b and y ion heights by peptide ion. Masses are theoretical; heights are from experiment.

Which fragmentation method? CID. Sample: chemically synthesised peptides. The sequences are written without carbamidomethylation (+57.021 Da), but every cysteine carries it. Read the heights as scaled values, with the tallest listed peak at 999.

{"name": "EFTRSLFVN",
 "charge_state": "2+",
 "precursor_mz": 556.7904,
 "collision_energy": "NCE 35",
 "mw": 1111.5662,
 "ions": [[232.129, 390, "y2"], [277.118, 60, "b2"], [311.153, 10, "b5 2+"], [378.166, 30, "b3"], [379.198, 579, "y3"], [418.735, 10, "y7 2+"], [441.229, 60, "b7 2+"], [490.764, 500, "b8 2+"], [492.282, 70, "y4"], [534.267, 130, "b4"], [579.314, 30, "y5"], [621.299, 30, "b5"], [734.383, 599, "b6"], [735.415, 220, "y6"], [836.462, 140, "y7"], [881.452, 529, "b7"], [980.520, 999, "b8"]]}

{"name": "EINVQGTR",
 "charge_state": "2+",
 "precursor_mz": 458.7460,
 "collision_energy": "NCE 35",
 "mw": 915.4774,
 "ions": [[175.119, 370, "y1"], [231.127, 37, "y4 2+"], [243.134, 130, "b2"], [276.167, 92, "y2"], [333.188, 999, "y3"], [337.683, 259, "y6 2+"], [357.177, 111, "b3"], [394.225, 74, "y7 2+"], [560.315, 185, "y5"], [584.304, 92, "b5"], [641.325, 37, "b6"], [674.358, 296, "y6"], [742.373, 74, "b7"]]}

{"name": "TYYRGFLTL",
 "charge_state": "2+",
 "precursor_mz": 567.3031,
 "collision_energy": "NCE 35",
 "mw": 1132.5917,
 "ions": [[233.150, 490, "y2"], [265.118, 220, "b2"], [346.234, 90, "y3"], [394.690, 10, "b6 2+"], [428.182, 40, "b3"], [435.248, 20, "y7 2+"], [451.232, 60, "b7 2+"], [493.302, 220, "y4"], [501.756, 979, "b8 2+"], [516.779, 30, "y8 2+"], [550.324, 50, "y5"], [584.283, 120, "b4"], [641.304, 30, "b5"], [706.425, 70, "y6"], [788.373, 300, "b6"], [869.488, 679, "y7"], [901.457, 999, "b7"], [1002.504, 290, "b8"]]}

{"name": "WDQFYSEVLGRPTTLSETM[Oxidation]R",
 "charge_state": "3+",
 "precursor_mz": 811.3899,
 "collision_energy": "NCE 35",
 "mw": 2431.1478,
 "ions": [[302.114, 40, "b2"], [423.202, 20, "y3"], [430.172, 70, "b3"], [526.258, 110, "y9 2+"], [552.245, 20, "y4"], [577.241, 80, "b4"], [604.309, 190, "y10 2+"], [632.819, 799, "y11 2+"], [639.277, 60, "y5"], [689.361, 440, "y12 2+"], [691.330, 230, "b11 2+"], [738.896, 250, "y13 2+"], [740.304, 90, "b5"], [752.361, 40, "y6"], [790.381, 160, "b13 2+"], [803.417, 120, "y14 2+"], [840.904, 40, "b14 2+"], [846.933, 609, "y15 2+"], [853.408, 30, "y7"], [897.446, 70, "b15 2+"], [928.465, 999, "y16 2+"], [940.963, 20, "b16 2+"], [954.456, 10, "y8"], [956.378, 30, "b7"], [1001.999, 729, "y17 2+"], [1005.484, 20, "b17 2+"], [1051.509, 450, "y9"], [1055.447, 50, "b8"], [1066.028, 599, "y18 2+"], [1123.542, 250, "y19 2+"], [1129.525, 20, "b19 2+"], [1168.531, 120, "b9"], [1207.610, 20, "y10"], [1225.552, 40, "b10"], [1381.654, 30, "b11"]]}

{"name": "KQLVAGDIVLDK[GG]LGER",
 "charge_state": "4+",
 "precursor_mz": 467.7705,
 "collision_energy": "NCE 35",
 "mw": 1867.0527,
 "ions": [[175.119, 40, "y1"], [185.626, 30, "b3 2+"], [235.160, 40, "b4 2+"], [237.637, 20, "y4 2+"], [257.161, 20, "b2"], [270.679, 40, "b5 2+"], [299.190, 20, "b6 2+"], [304.162, 30, "y2"], [315.510, 30, "y7 3+"], [348.533, 130, "y8 3+"], [356.703, 120, "b7 2+"], [358.706, 120, "y5 2+"], [361.183, 450, "y3"], [370.245, 80, "b3"], [386.228, 190, "y9 3+"], [413.245, 340, "b8 2+"], [416.220, 150, "y6 2+"], [424.570, 60, "y10 3+"], [443.577, 200, "y11 3+"], [472.762, 50, "y7 2+"], [474.267, 100, "y4"], [500.279, 30, "y13 3+"], [503.300, 150, "b13 3+"], [519.321, 60, "b10 2+"], [522.296, 999, "y8 2+"], [537.974, 40, "y14 3+"], [540.350, 170, "b5"], [565.321, 20, "b15 3+"], [576.835, 60, "b11 2+"], [578.838, 230, "y9 2+"], [580.660, 50, "y15 3+"], [597.372, 90, "b6"], [636.351, 130, "y10 2+"], [664.862, 300, "y11 2+"], [697.904, 200, "b12 2+"], [700.381, 290, "y12 2+"], [712.399, 240, "b7"], [716.405, 30, "y5"], [754.446, 20, "b13 2+"], [825.483, 130, "b8"], [831.432, 20, "y6"]]}

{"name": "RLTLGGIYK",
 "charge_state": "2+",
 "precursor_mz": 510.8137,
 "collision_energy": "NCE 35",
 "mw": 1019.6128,
 "ions": [[147.113, 30, "y1"], [310.176, 310, "y2"], [371.240, 10, "b3"], [423.260, 30, "y3"], [480.282, 30, "y4"], [484.324, 40, "b4"], [537.303, 40, "y5"], [541.346, 30, "b5"], [598.367, 190, "b6"], [650.387, 20, "y6"], [711.451, 999, "b7"], [751.435, 30, "y7"], [864.519, 50, "y8"], [874.515, 679, "b8"]]}

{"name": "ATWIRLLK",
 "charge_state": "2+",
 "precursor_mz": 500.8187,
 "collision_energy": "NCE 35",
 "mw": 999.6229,
 "ions": [[147.113, 60, "y1"], [173.092, 50, "b2"], [260.197, 50, "y2"], [314.682, 10, "b5 2+"], [359.171, 40, "b3"], [371.224, 30, "b6 2+"], [373.281, 40, "y3"], [414.776, 999, "y6 2+"], [427.766, 20, "b7 2+"], [465.300, 370, "y7 2+"], [472.255, 20, "b4"], [529.382, 200, "y4"], [628.357, 100, "b5"], [642.466, 300, "y5"], [741.441, 190, "b6"], [828.545, 390, "y6"], [854.525, 619, "b7"]]}

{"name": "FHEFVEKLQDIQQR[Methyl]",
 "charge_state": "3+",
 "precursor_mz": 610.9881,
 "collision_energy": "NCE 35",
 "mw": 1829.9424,
 "ions": [[189.135, 10, "y1"], [223.130, 20, "y3 2+"], [285.135, 270, "b2"], [317.193, 20, "y2"], [401.214, 20, "y6 2+"], [414.177, 100, "b3"], [445.252, 60, "y3"], [457.756, 20, "y7 2+"], [459.229, 20, "b7 2+"], [515.771, 50, "b8 2+"], [521.804, 70, "y8 2+"], [558.336, 90, "y4"], [561.246, 50, "b4"], [579.801, 70, "b9 2+"], [586.325, 80, "y9 2+"], [635.859, 110, "y10 2+"], [637.314, 40, "b10 2+"], [660.314, 40, "b5"], [673.363, 120, "y5"], [693.856, 30, "b11 2+"], [709.394, 220, "y11 2+"], [757.886, 10, "b12 2+"], [773.915, 999, "y12 2+"], [789.357, 40, "b6"], [801.421, 100, "y6"], [821.915, 10, "b13 2+"], [842.444, 20, "y13 2+"], [914.505, 40, "y7"], [917.452, 20, "b7"], [1030.536, 10, "b8"]]}

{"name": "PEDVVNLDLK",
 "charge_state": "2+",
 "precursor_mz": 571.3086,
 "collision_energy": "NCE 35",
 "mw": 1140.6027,
 "ions": [[227.103, 230, "b2"], [260.197, 370, "y2"], [342.130, 310, "b3"], [375.224, 90, "y3"], [400.747, 10, "y7 2+"], [441.198, 290, "b4"], [458.261, 240, "y8 2+"], [488.308, 90, "y4"], [522.782, 30, "y9 2+"], [540.266, 180, "b5"], [602.351, 310, "y5"], [654.309, 50, "b6"], [701.419, 589, "y6"], [767.393, 70, "b7"], [800.488, 240, "y7"], [882.420, 609, "b8"], [915.515, 999, "y8"], [995.504, 60, "b9"], [1044.557, 210, "y9"]]}

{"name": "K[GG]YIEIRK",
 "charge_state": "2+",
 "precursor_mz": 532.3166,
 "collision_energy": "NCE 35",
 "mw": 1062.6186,
 "ions": [[303.214, 170, "y2"], [406.208, 280, "b2"], [411.248, 60, "y6 2+"], [416.298, 450, "y3"], [459.264, 130, "b6 2+"], [519.293, 380, "b3"], [545.341, 539, "y4"], [648.335, 240, "b4"], [658.425, 999, "y5"], [761.419, 120, "b5"], [821.488, 200, "y6"], [917.520, 110, "b6"]]}

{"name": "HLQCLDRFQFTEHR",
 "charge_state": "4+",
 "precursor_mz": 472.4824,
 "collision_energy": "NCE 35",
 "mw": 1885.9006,
 "ions": [[156.593, 50, "y2 2+"], [175.119, 90, "y1"], [221.114, 20, "y3 2+"], [251.150, 130, "b2"], [270.123, 60, "b4 2+"], [271.638, 60, "y4 2+"], [312.178, 360, "y2"], [326.665, 130, "b5 2+"], [345.172, 60, "y5 2+"], [357.512, 10, "b8 3+"], [374.193, 60, "y8 3+"], [379.209, 40, "b3"], [400.198, 50, "b9 3+"], [409.201, 30, "y6 2+"], [412.535, 30, "y9 3+"], [441.220, 420, "y3"], [449.221, 30, "b10 3+"], [450.230, 60, "y10 3+"], [462.229, 50, "b7 2+"], [482.735, 120, "y7 2+"], [503.574, 20, "y11 3+"], [535.764, 190, "b8 2+"], [539.240, 220, "b4"], [542.268, 440, "y4"], [546.260, 60, "y12 3+"], [560.786, 80, "y8 2+"], [571.604, 50, "b13 3+"], [583.955, 90, "y13 3+"], [599.793, 999, "b9 2+"], [618.299, 480, "y9 2+"], [652.324, 50, "b5"], [673.327, 500, "b10 2+"], [674.841, 130, "y10 2+"], [689.337, 150, "y5"], [723.851, 60, "b11 2+"], [754.857, 70, "y11 2+"], [767.350, 30, "b6"], [788.372, 70, "b12 2+"]]}